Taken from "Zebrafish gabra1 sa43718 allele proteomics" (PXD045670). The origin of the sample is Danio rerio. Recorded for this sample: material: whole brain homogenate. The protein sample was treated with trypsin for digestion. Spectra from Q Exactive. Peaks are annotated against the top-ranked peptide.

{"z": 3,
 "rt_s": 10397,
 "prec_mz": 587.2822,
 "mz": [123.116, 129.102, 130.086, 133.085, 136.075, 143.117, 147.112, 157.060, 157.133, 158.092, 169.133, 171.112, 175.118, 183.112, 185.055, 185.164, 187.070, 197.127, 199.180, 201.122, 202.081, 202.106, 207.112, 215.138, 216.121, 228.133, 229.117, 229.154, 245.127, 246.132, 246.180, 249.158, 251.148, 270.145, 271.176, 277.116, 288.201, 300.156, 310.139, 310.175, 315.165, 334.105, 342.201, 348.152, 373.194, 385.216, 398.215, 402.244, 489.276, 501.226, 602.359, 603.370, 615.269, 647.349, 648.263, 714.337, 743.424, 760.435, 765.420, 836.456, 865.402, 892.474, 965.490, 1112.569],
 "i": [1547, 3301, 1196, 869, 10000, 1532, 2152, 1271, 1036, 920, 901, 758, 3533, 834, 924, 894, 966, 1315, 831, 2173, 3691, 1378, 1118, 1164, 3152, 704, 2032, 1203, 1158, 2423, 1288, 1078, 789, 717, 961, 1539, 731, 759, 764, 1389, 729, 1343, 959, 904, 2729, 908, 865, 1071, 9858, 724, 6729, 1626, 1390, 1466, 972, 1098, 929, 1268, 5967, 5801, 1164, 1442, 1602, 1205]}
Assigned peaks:
y1 +R 175.12
y2 +L 288.20
y3 +N 402.24
y4 +S 489.28
y5 +I 602.36
y6 +Y 765.42
y7 +A 836.46
y8 +E 965.49
y9 +F 1112.57
b2 +SN 202.08
b3 +I 315.17
b5 +DA 501.23
b6 +M[+15.9949] 648.26
y1-NH3 158.09
y2-NH3 271.18
y3-NH3 385.22
y12-H2O(2+) 714.34
b2-NH3 185.06
internal IS-H2O 183.11
internal DA 187.07
internal IS 201.12
internal NI 228.13
internal ID 229.12
internal FE 277.12
internal IDA 300.16
internal DAM[+15.9949] 334.11
internal FEA 348.15
immonium Y 136.08
Matches: {"SNIDAM[+15.9949]FEAYISNLR": "99%"}
Mods: oxidation on M6
Formula: C76H118N20O26S
Monoisotopic mass: 1758.8247 Da
Precursor error: +0.0 ppm
Share of listed intensity explained: 58%
Cleavages seen: 12 of 14
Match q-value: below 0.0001
Protein: Keratin 4 (krt4, F1QK60)
Organism: Danio rerio
Measured neutral mass: 1758.825 Da
Order not shown by the fragments: S1-N2, D4-A5